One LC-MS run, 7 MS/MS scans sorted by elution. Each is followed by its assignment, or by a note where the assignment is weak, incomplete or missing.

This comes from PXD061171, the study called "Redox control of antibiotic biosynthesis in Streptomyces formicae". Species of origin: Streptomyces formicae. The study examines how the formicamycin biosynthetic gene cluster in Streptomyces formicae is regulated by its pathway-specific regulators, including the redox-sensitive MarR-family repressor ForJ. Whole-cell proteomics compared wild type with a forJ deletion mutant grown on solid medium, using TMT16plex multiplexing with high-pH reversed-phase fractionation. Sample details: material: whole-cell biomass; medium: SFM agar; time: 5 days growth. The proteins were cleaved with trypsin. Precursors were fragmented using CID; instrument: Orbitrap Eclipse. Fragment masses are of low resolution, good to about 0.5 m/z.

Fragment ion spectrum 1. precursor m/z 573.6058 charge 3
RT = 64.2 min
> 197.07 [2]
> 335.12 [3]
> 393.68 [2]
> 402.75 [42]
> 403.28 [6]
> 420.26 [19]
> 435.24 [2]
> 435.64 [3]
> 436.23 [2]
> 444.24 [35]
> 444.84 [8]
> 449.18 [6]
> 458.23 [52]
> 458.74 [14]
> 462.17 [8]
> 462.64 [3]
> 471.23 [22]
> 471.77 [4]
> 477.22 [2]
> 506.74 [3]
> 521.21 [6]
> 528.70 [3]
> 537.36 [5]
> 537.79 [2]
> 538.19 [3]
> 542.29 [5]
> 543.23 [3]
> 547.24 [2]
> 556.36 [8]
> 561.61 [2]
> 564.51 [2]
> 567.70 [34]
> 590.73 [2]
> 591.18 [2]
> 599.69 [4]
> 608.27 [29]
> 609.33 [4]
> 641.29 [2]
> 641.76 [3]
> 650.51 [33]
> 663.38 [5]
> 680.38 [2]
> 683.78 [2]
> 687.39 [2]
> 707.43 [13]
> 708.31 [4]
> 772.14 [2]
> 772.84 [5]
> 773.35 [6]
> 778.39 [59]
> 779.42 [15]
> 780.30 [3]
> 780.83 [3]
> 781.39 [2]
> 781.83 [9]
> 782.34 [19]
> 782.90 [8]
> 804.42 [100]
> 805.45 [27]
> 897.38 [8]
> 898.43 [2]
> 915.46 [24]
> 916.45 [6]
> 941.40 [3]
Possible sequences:
#1 (+304.21)-N(+0.98)GWDHPVSWC(+57.02)R, probability 0.99
Ions assigned: y6 (804.42); b4 (778.39); b5^2 (458.23); y6^2 (402.75); precursor-H2O^3 (567.70); y10^2 (650.51); y4 (608.27); y6 iso1 (805.45); b5 (915.46); y7^2 (471.23); b1 (420.26); b4 iso1 (779.42); y5 (707.43); b5-H2O (897.38); y7-H2O^2 (462.17); b7^2 (556.36); b5 iso1 (916.45); y3 (521.21); b3 (663.38); b10^2 (772.84); y5 iso1 (708.31); y4 iso1 (609.33); y7 (941.40); y8^2 (528.70); y2 (335.12); b6^2 (506.74)

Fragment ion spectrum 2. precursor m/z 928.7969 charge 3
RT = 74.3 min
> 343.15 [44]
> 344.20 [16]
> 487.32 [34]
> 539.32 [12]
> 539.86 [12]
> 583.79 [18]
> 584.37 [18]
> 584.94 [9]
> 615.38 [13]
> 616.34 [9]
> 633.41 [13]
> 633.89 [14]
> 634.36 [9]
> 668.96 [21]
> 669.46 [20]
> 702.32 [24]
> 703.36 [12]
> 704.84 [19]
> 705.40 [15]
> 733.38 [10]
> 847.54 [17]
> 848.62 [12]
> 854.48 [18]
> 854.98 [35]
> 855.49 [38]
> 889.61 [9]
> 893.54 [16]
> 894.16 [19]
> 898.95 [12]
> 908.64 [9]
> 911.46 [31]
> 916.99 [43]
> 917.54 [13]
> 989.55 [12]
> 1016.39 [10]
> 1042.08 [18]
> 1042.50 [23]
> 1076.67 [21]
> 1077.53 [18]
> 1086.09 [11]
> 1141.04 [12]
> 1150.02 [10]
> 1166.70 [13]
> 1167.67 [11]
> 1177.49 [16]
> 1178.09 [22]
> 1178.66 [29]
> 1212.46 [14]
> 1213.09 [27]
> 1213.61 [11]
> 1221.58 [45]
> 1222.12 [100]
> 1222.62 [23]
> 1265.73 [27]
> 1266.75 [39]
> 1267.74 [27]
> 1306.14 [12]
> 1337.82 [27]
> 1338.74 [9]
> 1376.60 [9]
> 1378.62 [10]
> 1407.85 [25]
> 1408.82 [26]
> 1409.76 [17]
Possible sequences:
#1 (+304.21)-SIDAGVTFAVAAGNESTDASQGSPAR picked at isotope +1, probability 0.80
#2 (+304.21)-SIDAGVTFAVAAGN(+0.98)ESTDASQGSPAR, probability 0.05
The extra dalton could be deamidation or an isotope peak.
Ions assigned (top candidate): b23^2 (1221.58); y3 (343.15); y5 (487.32); b10 (1265.73); b12 iso1 (1408.82); b12 (1407.85); y7 (702.32); y11 (1076.67); b15^2 (854.48); b6 (847.54); b22^2 (1177.49); y6 (615.38); b9 (1166.70); y7 iso1 (703.36); y10 (989.55); b6 iso1 (848.62); b9 iso1 (1167.67); y14 (1376.60)

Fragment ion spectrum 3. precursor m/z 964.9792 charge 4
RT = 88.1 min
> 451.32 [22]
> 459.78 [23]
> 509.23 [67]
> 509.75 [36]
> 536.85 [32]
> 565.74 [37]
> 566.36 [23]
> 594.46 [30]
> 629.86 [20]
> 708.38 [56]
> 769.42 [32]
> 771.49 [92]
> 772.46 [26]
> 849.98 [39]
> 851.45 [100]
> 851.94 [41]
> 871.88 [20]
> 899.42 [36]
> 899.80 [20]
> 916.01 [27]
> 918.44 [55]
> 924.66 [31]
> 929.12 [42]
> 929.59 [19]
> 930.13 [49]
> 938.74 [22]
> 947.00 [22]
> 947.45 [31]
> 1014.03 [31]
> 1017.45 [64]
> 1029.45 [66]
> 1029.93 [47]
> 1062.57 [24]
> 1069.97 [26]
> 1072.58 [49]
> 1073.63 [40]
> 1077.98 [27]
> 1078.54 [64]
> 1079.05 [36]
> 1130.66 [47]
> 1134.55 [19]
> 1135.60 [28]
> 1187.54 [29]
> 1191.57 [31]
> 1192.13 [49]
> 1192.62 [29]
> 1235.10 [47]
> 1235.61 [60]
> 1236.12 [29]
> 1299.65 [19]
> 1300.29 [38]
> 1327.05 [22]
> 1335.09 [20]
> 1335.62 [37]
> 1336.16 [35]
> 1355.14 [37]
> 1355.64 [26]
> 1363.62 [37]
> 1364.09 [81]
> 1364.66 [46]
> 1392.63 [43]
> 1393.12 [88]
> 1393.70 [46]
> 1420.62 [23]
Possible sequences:
#1 (+304.21)-ADC(+57.02)GPIVIGAESNIQDNC(+57.02)TLHVDPGFPITVGER picked at isotope +1, probability 0.98
Ions assigned: y7 (771.49); b23^2 (1393.12); y25^2 (1364.09); b7 (1017.45); b4 (708.38); y8 or b6 (918.44); y10 (1072.58); b17^2 (1029.93); y22^2 (1235.10); b8 (1130.66); y10 iso1 (1073.63); y16^2 (899.42); y21^2 (1191.57); y18^2 (1014.03); y11 or b9 (1187.54); y19^2 (1077.98); y7 iso1 (772.46); y26^2 (1420.62); y8^2 or b6^2 (459.78); y24^2 or b22^2 (1335.09); b10^2 (629.86); y23^2 (1299.65); y20^2 (1134.55)

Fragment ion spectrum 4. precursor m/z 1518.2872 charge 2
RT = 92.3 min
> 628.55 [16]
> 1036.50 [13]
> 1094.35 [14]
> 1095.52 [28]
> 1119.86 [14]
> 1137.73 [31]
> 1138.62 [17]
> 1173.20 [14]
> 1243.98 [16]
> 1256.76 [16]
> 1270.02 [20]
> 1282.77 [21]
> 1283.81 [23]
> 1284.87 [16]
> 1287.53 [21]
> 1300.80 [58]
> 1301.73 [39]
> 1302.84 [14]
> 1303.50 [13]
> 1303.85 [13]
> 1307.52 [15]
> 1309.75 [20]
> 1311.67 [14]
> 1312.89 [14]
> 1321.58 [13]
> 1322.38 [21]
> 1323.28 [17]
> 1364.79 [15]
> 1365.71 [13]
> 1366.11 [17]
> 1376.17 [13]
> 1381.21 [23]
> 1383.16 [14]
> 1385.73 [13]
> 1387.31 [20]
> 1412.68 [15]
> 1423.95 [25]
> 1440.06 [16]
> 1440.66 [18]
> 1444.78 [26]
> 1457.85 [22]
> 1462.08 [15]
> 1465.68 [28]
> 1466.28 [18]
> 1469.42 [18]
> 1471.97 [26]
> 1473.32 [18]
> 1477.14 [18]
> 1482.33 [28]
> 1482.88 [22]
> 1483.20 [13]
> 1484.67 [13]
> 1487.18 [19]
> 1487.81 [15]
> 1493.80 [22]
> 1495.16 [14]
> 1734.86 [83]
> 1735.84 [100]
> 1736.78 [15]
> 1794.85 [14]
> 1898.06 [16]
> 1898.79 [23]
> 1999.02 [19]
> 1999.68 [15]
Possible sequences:
#1 (+304.21)-LPLSGTYTYPDSAGGGVTAYVIDTGVR picked at isotope +1, probability 0.85
Ions assigned: y18 iso1 (1735.84); y18 (1734.86); b9 (1300.80); b9 iso1 (1301.73); b8 (1137.73); b9-H2O (1282.77); y20 (1999.02); b8 iso1 (1138.62); b3 (628.55); y19 (1898.06); y14 (1364.79); y13 (1307.52); b8-H2O (1119.86); b7 (1036.50); y14 iso1 (1365.71)

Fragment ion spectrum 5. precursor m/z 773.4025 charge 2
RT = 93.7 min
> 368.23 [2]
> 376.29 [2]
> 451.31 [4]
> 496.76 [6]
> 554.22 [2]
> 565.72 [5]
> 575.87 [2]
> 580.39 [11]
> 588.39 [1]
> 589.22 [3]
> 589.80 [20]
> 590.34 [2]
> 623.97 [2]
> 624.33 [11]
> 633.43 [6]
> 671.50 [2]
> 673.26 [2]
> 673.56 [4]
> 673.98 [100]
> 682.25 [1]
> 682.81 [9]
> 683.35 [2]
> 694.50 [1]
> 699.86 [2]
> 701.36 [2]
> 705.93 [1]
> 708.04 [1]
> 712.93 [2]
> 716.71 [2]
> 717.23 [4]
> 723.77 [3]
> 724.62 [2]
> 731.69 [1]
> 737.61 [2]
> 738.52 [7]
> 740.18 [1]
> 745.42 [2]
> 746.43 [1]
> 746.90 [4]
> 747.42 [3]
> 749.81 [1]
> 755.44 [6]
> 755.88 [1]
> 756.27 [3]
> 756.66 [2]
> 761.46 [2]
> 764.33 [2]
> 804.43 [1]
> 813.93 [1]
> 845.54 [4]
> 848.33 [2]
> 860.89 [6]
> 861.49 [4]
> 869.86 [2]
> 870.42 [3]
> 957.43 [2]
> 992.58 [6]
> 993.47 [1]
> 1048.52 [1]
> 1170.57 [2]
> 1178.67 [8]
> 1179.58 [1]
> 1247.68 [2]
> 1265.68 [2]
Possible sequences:
#1 (+304.21)-AGGVGAQFWSVY, probability 0.90
Ions assigned: b9 (1178.67); b8 (992.58); b7 (845.54); b10 (1265.68); y5-H2O (683.35); y11 (1170.57); y5 (701.36); y8 (957.43); b1 (376.29); b8 iso1 (993.47); b9 iso1 (1179.58)

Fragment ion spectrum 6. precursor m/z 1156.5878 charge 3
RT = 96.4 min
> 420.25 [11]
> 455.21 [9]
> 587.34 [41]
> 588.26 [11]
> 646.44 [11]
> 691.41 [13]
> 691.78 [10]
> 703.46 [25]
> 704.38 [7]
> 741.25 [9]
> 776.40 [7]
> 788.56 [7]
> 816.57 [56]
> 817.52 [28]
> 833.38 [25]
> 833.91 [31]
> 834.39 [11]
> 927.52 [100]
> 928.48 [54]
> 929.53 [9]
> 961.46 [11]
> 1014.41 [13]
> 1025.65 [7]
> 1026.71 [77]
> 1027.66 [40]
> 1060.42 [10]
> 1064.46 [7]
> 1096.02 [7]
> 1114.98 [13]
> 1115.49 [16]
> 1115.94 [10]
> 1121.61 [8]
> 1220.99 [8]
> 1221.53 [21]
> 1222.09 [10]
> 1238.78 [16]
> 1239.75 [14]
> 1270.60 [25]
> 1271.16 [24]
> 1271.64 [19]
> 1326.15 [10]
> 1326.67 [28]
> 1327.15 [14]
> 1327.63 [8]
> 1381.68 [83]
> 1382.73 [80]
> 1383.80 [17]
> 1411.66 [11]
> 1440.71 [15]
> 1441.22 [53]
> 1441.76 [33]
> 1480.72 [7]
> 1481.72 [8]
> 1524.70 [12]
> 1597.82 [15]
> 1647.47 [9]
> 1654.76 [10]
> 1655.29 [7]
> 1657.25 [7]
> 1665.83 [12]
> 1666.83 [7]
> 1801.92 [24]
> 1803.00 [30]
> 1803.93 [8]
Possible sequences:
#1 (+304.21)-DLLGLPIPDSDFVDGQ(+0.98)VPYGHPGADSPEVR, probability 0.85
Ions assigned: y9 (927.52); y13 (1381.68); y13 iso1 (1382.73); b7 (1026.71); b5 (816.57); y9 iso1 (928.48); b25^2 (1441.22); y5 (587.34); b7 iso1 (1027.66); y16^2 (833.91); b14 iso1 (1803.00); b5 iso1 (817.52); y25^2 (1326.67); b4 (703.46); b21^2 (1271.16); b14 (1801.92); y23^2 (1221.53); b9 (1238.78); y21^2 (1115.49); b28^2 (1597.82); b9 iso1 (1239.75); y13^2 (691.41); y19^2 (1014.41); b1 (420.25); b3 (646.44); y5 iso1 (588.26); y27^2 (1411.66); b29^2 (1647.47); y11 (1121.61); y14 iso1 (1481.72); y14 (1480.72); y10 (1064.46); y16 (1666.83); a5 (788.56); b4 iso1 (704.38)

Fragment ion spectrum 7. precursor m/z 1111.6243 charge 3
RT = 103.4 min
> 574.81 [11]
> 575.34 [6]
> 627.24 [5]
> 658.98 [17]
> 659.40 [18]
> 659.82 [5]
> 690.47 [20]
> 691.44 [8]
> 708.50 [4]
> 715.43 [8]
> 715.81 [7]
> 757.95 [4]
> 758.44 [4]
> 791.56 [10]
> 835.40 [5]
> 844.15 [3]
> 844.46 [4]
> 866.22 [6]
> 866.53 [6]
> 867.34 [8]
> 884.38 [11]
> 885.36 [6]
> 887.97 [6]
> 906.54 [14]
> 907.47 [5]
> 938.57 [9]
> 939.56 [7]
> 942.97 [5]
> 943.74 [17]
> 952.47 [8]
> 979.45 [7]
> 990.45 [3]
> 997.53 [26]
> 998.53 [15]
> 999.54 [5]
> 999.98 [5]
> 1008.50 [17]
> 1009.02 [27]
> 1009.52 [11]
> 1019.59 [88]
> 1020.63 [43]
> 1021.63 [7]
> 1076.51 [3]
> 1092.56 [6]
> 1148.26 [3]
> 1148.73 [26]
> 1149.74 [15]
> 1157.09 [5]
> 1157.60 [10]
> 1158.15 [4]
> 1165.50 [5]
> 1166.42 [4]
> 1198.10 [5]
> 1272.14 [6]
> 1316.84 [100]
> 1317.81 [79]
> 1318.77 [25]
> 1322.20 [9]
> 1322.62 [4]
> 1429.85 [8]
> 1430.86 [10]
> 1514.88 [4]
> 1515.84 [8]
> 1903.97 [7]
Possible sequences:
#1 (+304.21)-TVC(+57.02)GLALPEGLVDGSELPAPIFTPAAK(+304.21) picked at isotope +1, probability 0.90
Ions assigned: y10 (1316.84); b7 (1019.59); y10 iso1 (1317.81); b7 iso1 (1020.63); b17^2 (1009.02); y8 (1148.73); y4 (690.47); y10^2 (658.98); y8 iso1 (1149.74); b6 (906.54); y8^2 (574.81); y5 (791.56); y20^2 (1157.60); y6 (938.57); b23^2 (1322.20); y11 (1429.85); y4 iso1 (691.44); y11^2 (715.43); y6 iso1 (939.56); b19^2 (1092.56); b6 iso1 (907.47); b12 (1514.88); b14^2 (844.15); y20-H2O^2 (1148.26)